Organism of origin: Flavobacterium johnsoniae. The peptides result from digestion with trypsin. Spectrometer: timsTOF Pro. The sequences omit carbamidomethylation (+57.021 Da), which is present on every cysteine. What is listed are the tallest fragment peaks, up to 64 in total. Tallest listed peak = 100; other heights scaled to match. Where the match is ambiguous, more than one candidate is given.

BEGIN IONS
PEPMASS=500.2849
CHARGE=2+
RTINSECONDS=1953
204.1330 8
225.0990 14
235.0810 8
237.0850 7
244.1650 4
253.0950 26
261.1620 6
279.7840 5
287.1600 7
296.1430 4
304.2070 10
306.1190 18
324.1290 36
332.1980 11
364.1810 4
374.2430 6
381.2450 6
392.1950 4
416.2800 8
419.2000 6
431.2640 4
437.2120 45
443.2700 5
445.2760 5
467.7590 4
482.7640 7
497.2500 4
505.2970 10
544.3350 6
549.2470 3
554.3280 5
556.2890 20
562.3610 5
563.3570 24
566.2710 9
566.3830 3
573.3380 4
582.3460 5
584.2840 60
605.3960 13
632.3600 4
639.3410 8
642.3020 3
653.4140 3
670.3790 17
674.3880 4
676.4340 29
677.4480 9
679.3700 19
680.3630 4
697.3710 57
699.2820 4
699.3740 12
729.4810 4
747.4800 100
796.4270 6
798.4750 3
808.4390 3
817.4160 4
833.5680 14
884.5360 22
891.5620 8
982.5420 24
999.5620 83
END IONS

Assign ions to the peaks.
  204.13 y2 +GK
  416.28 y4 +LV
  563.36 y5 +F
  676.43 y6 +L
  747.48 y7 +A
  374.24 y7^2+
  884.54 y8 +H
  253.10 b2 +DH
  324.13 b3 +A
  437.21 b4 +L
  584.28 b5 +F
  697.37 b6 +L
  796.43 b7 +V
  235.08 b2-18
  306.12 b3-18
  419.20 b4-18
  566.27 b5-18
  225.10 a2
  556.29 a5
  999.56 precursor
  261.16 internal LF
  332.20 internal ALF

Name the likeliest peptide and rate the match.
{"DHALFLVGK": "secure"}

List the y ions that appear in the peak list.
y2, y4, y5, y6, y7 and y8.

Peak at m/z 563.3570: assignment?
m/z 563.3570: y5, the last 5 residues (FLVGK), charge 1+.

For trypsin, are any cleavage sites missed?
Zero missed sites.

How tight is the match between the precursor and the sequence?
Error in ppm: +0.3 (calculated m/z 500.2847).